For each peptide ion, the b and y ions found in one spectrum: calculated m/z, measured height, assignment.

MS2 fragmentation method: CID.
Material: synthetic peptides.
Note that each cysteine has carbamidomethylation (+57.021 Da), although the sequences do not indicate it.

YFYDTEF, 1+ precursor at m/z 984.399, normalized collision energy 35
311.14 , 0.03 = b2
474.20 , 0.04 = b3
511.20 , 0.02 = y4
589.23 , 0.19 = b4
674.27 , 0.14 = y5
690.28 , 0.27 = b5
819.32 , 1.00 = b6
821.34 , 0.03 = y6

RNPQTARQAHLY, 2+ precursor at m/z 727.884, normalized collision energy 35
271.15 , 0.17 = b2
295.17 , 0.06 = y2
412.73 , 0.09 = b7^2
432.22 , 0.19 = y3
476.76 , 0.11 = b8^2
480.26 , 0.02 = y8^2
496.26 , 0.20 = b4
503.26 , 0.13 = y4
512.28 , 0.15 = b9^2
580.81 , 0.43 = b10^2
592.81 , 0.17 = y10^2
597.31 , 0.07 = b5
631.32 , 0.11 = y5
637.35 , 0.94 = b11^2
649.83 , 0.09 = y11^2
668.35 , 0.15 = b6
787.42 , 0.06 = y6
824.45 , 0.17 = b7
858.46 , 0.15 = y7
952.51 , 0.04 = b8
959.51 , 0.09 = y8
1023.54 , 0.04 = b9
1184.62 , 1.00 = y10
1298.66 , 0.41 = y11

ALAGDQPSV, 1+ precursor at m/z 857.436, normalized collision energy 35
256.17 , 0.01 = b3
302.17 , 0.14 = y3
313.19 , 0.03 = b4
428.21 , 0.10 = b5
430.23 , 0.09 = y4
556.27 , 1.00 = b6
602.28 , 0.08 = y6
653.33 , 0.05 = b7
673.32 , 0.48 = y7
740.36 , 0.16 = b8
786.40 , 0.01 = y8

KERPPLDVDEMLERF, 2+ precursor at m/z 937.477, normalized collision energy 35
322.19 , 0.06 = y2
414.25 , 0.20 = b3
418.73 , 0.02 = b7^2
451.23 , 0.03 = y3
468.27 , 0.01 = b8^2
470.22 , 0.01 = y7^2
511.30 , 0.02 = b4
525.78 , 0.02 = b9^2
564.31 , 0.02 = y4
577.26 , 0.02 = y9^2
590.30 , 0.02 = b10^2
608.35 , 0.02 = b5
633.81 , 0.01 = y10^2
655.82 , 0.05 = b11^2
682.33 , 0.01 = y11^2
695.35 , 0.21 = y5
712.37 , 0.04 = b12^2
721.44 , 0.05 = b6
730.86 , 0.04 = y12^2
776.89 , 0.08 = b13^2
808.91 , 0.46 = y13^2
824.40 , 0.92 = y6
836.46 , 1.00 = b7
854.94 , 0.72 = b14^2
873.43 , 0.19 = y14^2
1038.49 , 0.86 = y8
1050.56 , 0.78 = b9
1153.52 , 0.05 = y9
1179.60 , 0.12 = b10
1266.60 , 0.02 = y10
1310.64 , 0.02 = b11
1363.66 , 0.03 = y11
1423.72 , 0.03 = b12
1460.71 , 0.45 = y12
1552.77 , 0.10 = b13

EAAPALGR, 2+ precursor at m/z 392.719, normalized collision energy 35
175.12 , 0.06 = y1
201.09 , 0.05 = b2
232.14 , 0.80 = y2
257.16 , 1.00 = y5^2
272.12 , 0.07 = b3
292.68 , 0.13 = y6^2
345.22 , 0.17 = y3
369.18 , 0.01 = b4
416.26 , 0.13 = y4
513.31 , 0.31 = y5
584.35 , 0.05 = y6

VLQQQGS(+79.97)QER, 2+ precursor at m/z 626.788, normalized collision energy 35
213.16 , 0.06 = b2
304.16 , 0.07 = y2
341.22 , 0.22 = b3
392.65 , 0.04 = y6^2
432.22 , 0.06 = y3
456.68 , 0.06 = y7^2
469.28 , 0.14 = b4
520.71 , 0.58 = y8^2
577.25 , 1.00 = y9^2
597.34 , 0.39 = b5
599.22 , 0.24 = y4
654.36 , 0.06 = b6
656.24 , 0.34 = y5
784.30 , 0.06 = y6
912.36 , 0.05 = y7
949.41 , 0.03 = b8
1040.42 , 0.01 = y8
1078.46 , 0.06 = b9
1153.50 , 0.01 = y9

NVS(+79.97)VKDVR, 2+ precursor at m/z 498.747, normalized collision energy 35
175.12 , 0.03 = y1
214.12 , 0.02 = b2
274.19 , 1.00 = y2
381.12 , 0.02 = b3
389.21 , 0.02 = y3
392.19 , 0.09 = y6^2
411.69 , 0.02 = b7^2
441.73 , 0.19 = y7^2
480.19 , 0.05 = b4
517.31 , 0.02 = y4
608.28 , 0.05 = b5
616.38 , 0.04 = y5
723.31 , 0.60 = b6
783.38 , 0.04 = y6

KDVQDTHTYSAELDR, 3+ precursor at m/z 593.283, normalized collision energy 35
175.12 , 0.05 = y1
244.13 , 0.03 = b2
290.15 , 0.01 = y2
343.20 , 0.03 = b3
403.23 , 0.11 = y3
412.70 , 0.14 = b7^2
427.21 , 0.02 = y7^2
463.22 , 0.21 = b8^2
471.26 , 0.04 = b4
477.73 , 0.02 = y8^2
532.27 , 0.12 = y4
544.75 , 0.07 = b9^2
546.26 , 0.09 = y9^2
586.28 , 0.57 = b5
596.78 , 0.05 = y10^2
603.31 , 0.16 = y5
623.79 , 0.05 = b11^2
654.30 , 0.07 = y11^2
687.33 , 0.05 = b6
688.31 , 0.10 = b12^2
690.34 , 0.52 = y6
718.33 , 0.07 = y12^2
744.85 , 0.03 = b13^2
767.86 , 0.26 = y13^2
802.37 , 0.26 = b14^2
824.39 , 0.12 = b7
825.37 , 1.00 = y14^2
853.41 , 0.53 = y7
925.44 , 0.02 = b8
954.45 , 0.35 = y8
1091.51 , 0.02 = y9

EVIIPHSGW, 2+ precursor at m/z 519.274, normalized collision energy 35
229.12 , 0.03 = b2
342.20 , 0.03 = b3
349.15 , 0.02 = y3
405.22 , 0.02 = y7^2
455.29 , 0.03 = b4
583.26 , 1.00 = y5
696.35 , 0.09 = y6
809.43 , 0.10 = y7

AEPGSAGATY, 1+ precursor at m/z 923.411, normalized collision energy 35
513.23 , 0.04 = b6
569.26 , 0.01 = y6
570.25 , 0.02 = b7
641.29 , 0.17 = b8
723.33 , 1.00 = y8
742.34 , 0.22 = b9

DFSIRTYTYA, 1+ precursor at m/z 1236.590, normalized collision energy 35
619.32 , 0.03 = b5
720.37 , 0.01 = b6
774.38 , 0.01 = y6
887.46 , 0.02 = y7
974.49 , 0.03 = y8
984.48 , 0.01 = b8
1121.56 , 1.00 = y9
1147.54 , 0.08 = b9

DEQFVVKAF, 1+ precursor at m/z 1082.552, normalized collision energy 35
365.22 , 0.07 = y3
373.14 , 0.07 = b3
464.29 , 0.09 = y4
520.20 , 0.21 = b4
563.36 , 0.03 = y5
619.27 , 0.41 = b5
710.42 , 0.04 = y6
718.34 , 0.40 = b6
838.48 , 0.05 = y7
846.44 , 0.05 = b7
917.47 , 1.00 = b8
967.52 , 0.13 = y8

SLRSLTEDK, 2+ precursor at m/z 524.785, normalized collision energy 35
201.12 , 0.02 = b2
262.14 , 0.44 = y2
346.68 , 0.01 = y6^2
357.22 , 0.05 = b3
391.18 , 0.02 = y3
424.73 , 0.02 = y7^2
444.26 , 0.02 = b4
481.27 , 0.02 = y8^2
492.23 , 0.10 = y4
557.34 , 0.10 = b5
605.31 , 0.02 = y5
658.39 , 0.13 = b6
692.35 , 0.07 = y6
787.43 , 1.00 = b7
848.45 , 0.03 = y7
902.46 , 0.56 = b8

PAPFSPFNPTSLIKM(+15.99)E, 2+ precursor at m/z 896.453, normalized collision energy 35
295.10 , 0.03 = y2
413.22 , 0.02 = b4
423.19 , 0.09 = y3
500.25 , 0.05 = b5
536.27 , 0.03 = y4
649.36 , 0.02 = y5
690.35 , 0.04 = y12^2
736.39 , 0.03 = y6
744.37 , 0.02 = b7
812.41 , 1.00 = y14^2
822.93 , 0.02 = b15^2
847.93 , 0.06 = y15^2
858.41 , 0.11 = b8
934.49 , 0.13 = y8
1048.53 , 0.04 = y9
1056.51 , 0.02 = b10
1143.55 , 0.02 = b11
1195.60 , 0.01 = y10
1256.63 , 0.03 = b12
1292.66 , 0.14 = y11
1369.72 , 0.09 = b13
1379.69 , 0.06 = y12
1497.81 , 0.04 = b14